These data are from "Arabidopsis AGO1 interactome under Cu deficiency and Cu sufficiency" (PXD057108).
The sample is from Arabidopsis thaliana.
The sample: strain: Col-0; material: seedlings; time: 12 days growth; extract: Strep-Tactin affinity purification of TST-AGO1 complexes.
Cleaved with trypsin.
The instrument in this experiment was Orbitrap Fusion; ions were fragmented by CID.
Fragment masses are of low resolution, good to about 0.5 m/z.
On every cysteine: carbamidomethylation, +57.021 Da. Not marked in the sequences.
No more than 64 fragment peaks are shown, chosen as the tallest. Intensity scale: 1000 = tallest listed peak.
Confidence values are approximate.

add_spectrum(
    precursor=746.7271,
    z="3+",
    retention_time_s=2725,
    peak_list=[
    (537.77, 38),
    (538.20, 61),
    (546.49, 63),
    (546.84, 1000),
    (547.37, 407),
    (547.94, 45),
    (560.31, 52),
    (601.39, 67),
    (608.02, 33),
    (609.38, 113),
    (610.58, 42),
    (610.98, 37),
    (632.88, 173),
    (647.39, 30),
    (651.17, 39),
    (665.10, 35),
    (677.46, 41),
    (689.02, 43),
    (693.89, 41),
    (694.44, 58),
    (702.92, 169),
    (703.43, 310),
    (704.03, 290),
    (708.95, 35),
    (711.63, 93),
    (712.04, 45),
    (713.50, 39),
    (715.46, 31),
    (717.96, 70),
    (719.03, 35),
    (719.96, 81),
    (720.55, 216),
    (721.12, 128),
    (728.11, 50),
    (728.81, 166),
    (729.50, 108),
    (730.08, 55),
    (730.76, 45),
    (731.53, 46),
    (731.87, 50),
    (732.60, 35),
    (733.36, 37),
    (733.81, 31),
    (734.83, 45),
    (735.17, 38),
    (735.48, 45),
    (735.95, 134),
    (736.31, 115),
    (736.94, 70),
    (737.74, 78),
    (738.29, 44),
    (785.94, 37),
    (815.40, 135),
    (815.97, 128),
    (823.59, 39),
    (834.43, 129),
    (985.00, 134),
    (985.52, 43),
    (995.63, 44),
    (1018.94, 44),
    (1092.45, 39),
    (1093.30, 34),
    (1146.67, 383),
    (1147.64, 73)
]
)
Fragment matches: 601.39 y6 | 995.63 y10 | 546.84 y11++ | 610.98 y12++ | 702.92 y14++ | 815.40 y16++ | 985.00 y19++ | 609.38 b6 | 834.43 b8 | 1146.67 b11 | 610.58 b6 13C | 1147.64 b11 13C
Best hit: VGIPNQPQPSQPPSPIPANGSR
Estimated confidence: 90%
Alternatives: n/a
Theoretical neutral mass: 2237.1553 Da
Bonds covered: 7 of 21
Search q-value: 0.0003
Order not shown by the fragments: V1-I3, P4-Q6, P7-Q8, P9-S10, P13-I16, P17-R22